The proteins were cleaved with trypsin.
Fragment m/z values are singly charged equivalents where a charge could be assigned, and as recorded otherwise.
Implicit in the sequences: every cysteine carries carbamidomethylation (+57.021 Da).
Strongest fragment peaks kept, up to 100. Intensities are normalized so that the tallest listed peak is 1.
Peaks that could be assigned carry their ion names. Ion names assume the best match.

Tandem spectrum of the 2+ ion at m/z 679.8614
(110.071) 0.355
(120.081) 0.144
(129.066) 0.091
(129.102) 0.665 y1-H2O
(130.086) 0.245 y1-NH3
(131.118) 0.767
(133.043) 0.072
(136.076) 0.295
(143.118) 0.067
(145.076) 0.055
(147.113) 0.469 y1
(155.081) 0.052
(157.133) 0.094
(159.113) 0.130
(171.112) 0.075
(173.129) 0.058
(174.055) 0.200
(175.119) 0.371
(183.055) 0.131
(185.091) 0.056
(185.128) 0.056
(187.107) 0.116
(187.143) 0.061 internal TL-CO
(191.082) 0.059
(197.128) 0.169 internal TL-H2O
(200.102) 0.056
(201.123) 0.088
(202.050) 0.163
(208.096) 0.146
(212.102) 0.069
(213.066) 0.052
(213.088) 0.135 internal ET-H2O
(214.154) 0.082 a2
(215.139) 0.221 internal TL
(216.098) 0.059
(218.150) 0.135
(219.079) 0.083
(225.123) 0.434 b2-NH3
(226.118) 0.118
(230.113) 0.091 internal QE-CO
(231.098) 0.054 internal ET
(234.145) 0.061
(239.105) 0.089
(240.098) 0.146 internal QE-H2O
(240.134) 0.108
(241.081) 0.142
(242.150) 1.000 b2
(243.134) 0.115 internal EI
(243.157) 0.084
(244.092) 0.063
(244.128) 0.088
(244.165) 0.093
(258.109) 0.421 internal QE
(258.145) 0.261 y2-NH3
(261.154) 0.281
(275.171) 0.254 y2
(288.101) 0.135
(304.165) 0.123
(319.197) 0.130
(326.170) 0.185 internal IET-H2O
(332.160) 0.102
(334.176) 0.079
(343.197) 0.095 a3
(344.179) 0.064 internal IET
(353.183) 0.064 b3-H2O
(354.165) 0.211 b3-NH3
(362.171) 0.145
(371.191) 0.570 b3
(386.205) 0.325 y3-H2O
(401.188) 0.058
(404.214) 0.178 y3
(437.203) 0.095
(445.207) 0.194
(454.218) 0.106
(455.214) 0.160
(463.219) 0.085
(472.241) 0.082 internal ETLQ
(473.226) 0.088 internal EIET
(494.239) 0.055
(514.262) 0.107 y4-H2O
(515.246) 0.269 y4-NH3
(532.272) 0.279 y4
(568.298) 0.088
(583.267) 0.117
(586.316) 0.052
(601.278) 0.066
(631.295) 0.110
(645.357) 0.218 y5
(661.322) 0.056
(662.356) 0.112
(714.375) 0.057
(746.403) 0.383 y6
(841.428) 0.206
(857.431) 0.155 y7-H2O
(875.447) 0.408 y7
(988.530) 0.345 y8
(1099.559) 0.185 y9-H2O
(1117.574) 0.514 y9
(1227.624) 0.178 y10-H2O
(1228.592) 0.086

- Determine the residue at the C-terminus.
  Lysine (K).

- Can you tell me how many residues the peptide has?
  It contains 11 residues.

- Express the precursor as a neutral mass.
  M = (m/z − 1.00728) × 2 = 1357.708 Da.

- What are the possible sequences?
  {"IQEIETLQEQK": "secure"}

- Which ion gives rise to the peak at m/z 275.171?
  Assignment for m/z 275.171: y2, i.e. the last 2 residues (QK), charge 1+.

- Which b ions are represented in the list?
  b2 and b3.

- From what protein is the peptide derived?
  LOW QUALITY PROTEIN: rootletin-like (LOC118265867, A0A9R0CZM8, Spodoptera frugiperda), residues 465 to 475; it is shared, with other genes numbering 1.

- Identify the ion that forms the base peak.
  The m/z 242.150 peak is b2, meaning the first 2 residues (IQ), charge 1+.